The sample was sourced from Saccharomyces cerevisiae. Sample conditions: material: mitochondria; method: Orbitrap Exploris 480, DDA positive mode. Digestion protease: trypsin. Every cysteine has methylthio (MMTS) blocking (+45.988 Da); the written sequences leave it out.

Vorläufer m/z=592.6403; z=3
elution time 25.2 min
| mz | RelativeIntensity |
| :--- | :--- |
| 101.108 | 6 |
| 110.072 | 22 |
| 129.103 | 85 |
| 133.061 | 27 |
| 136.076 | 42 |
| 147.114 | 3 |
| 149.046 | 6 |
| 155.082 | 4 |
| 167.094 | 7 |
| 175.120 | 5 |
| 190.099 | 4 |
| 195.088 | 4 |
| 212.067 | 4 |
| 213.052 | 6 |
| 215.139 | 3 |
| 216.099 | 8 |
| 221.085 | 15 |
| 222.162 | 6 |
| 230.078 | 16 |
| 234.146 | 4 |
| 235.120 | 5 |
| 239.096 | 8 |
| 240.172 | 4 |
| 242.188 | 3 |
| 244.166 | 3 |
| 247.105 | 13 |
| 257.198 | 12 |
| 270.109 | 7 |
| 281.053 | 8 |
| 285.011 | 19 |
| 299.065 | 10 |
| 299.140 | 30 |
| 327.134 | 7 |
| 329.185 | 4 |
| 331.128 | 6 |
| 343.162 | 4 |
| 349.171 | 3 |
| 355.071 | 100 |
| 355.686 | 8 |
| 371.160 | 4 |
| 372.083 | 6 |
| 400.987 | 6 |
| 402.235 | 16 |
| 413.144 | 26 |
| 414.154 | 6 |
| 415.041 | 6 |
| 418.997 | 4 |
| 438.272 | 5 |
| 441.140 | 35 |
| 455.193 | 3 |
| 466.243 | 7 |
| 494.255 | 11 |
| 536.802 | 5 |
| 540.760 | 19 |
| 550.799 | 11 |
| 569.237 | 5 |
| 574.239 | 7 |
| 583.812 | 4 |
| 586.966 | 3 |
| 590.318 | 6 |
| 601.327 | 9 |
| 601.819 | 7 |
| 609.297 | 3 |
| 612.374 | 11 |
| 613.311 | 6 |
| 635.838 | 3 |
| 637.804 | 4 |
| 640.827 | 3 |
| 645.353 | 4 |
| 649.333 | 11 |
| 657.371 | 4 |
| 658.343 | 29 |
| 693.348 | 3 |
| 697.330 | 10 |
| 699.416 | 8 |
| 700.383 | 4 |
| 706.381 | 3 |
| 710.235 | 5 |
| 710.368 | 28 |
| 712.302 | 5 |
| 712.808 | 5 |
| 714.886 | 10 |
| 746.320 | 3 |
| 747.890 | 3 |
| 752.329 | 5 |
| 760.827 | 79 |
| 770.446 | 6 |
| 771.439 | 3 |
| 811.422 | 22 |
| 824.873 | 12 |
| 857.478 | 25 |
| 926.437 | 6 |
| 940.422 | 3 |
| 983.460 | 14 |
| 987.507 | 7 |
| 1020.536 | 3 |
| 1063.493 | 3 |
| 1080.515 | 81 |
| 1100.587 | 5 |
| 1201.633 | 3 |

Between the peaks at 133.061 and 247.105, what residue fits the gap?
The gap amounts to 114.044; the matching residue is asparagine (N) at residue mass 114.043.

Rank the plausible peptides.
{"LKHEHLNDITNLTNN": 0.99}

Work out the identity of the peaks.
133.061 y1
247.105 y2
242.188 b2
645.353 b5
987.507 b8
494.255 b8^2+
1100.587 b9
550.799 b9^2+
1201.633 b10
601.327 b10^2+
658.343 b11^2+
714.886 b12^2+
230.078 y2-NH3
331.128 y3-NH3
649.333 b11-H2O^2+
706.381 b12-NH3^2+
586.966 p-NH3^3+
101.108 imm. K
110.072 imm. H

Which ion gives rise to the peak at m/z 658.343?
The identity of the m/z 658.343 peak is b11^2+: the first 11 residues (LKHEHLNDITN), charge 2+.